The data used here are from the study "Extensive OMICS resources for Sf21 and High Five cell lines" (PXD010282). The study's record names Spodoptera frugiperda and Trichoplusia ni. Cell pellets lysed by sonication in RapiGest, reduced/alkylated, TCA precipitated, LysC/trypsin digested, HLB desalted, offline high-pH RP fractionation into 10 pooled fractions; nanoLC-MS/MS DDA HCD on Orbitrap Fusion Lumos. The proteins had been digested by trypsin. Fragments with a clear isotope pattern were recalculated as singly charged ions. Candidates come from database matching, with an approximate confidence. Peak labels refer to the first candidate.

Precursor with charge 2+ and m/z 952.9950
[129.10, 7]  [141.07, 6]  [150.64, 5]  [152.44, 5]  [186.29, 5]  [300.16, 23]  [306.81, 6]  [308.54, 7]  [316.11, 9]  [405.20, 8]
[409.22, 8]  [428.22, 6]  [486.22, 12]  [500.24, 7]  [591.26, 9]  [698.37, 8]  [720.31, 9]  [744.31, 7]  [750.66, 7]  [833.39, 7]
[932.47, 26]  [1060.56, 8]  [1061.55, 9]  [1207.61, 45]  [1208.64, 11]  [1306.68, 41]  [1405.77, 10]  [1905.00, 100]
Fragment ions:
- y3, 405.20
- y5, 591.26
- y6, 720.31
- y7, 833.39
- y8, 932.47
- y9, 1060.56
- y10, 1207.61
- y11, 1306.68
- y12, 1405.77
- b3, 300.16
- b5, 500.24
- b7, 698.37
- y1-H2O, 129.10
- parent, 1905.00
- internal-DAE, 316.11
Leading candidate: IADAEVVFKVLEGEEEK [very high, 99%]
Elemental formula: C85H137N19O30
Monoisotopic mass: 1903.9779 Da
Precursor mass error: -1.3 ppm
Intensity explained: 77%
Backbone bonds with an ion: 10 of 16
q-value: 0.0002
Protein match: La protein homolog (LOC113506909, A0A7E5WXI8)
Location: 308-324
Precursor neutral mass: 1903.975 Da
Residues whose order the peaks leave open: I1-D3, A4-E5, G13-E14, E15-K17